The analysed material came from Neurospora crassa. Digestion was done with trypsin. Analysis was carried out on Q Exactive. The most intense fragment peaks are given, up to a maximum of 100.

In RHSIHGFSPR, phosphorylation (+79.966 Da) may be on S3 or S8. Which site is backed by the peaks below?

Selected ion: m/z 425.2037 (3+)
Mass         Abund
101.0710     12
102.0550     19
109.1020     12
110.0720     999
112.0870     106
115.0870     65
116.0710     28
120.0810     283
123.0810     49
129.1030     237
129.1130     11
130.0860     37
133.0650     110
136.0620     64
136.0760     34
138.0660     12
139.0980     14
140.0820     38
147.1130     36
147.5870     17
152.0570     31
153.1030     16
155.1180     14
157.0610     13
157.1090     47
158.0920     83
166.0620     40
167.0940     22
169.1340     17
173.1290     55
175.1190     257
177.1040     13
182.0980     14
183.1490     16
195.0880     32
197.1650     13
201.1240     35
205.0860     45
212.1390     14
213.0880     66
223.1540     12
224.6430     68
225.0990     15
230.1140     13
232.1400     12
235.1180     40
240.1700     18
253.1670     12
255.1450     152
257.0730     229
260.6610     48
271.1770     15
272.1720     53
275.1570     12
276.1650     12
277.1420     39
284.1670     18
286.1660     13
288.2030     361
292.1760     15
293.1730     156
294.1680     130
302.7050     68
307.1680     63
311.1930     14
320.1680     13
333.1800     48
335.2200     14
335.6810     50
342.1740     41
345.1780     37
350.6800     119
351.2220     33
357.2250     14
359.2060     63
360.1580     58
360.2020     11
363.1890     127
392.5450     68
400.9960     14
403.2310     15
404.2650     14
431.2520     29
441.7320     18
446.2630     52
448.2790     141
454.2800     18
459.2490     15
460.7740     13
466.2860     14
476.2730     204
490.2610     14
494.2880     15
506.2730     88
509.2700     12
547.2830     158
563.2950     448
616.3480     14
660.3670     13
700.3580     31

y6 2+ at 350.6800, y4 at 506.2730 and y5 at 563.2950: consistent with S3, not with S8. S3 is the site: RHS[Phospho]IHGFSPR.

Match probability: 99%
Assigned peaks:
110.0720 → immonium H
112.0870 → immonium R-NH3
120.0810 → immonium F
129.1130 → a1
147.5870 → b2 2+
157.1090 → y1-H2O
158.0920 → y1-NH3
167.0940 → HG-CO internal
175.1190 → y1
182.0980 → b3-H3PO4 2+
195.0880 → HG internal
255.1450 → y2-NH3
272.1720 → y2
277.1420 → b2-NH3
294.1680 → b2
307.1680 → b5-H3PO4 2+
335.6810 → b6-H3PO4 2+
342.1740 → y3-NH3
350.6800 → y6 2+
359.2060 → y3
363.1890 → b3-H3PO4
392.5450 → prec-H3PO4 3+
441.7320 → y8-H3PO4 2+
476.2730 → b4-H3PO4
506.2730 → y4
563.2950 → y5
700.3580 → y6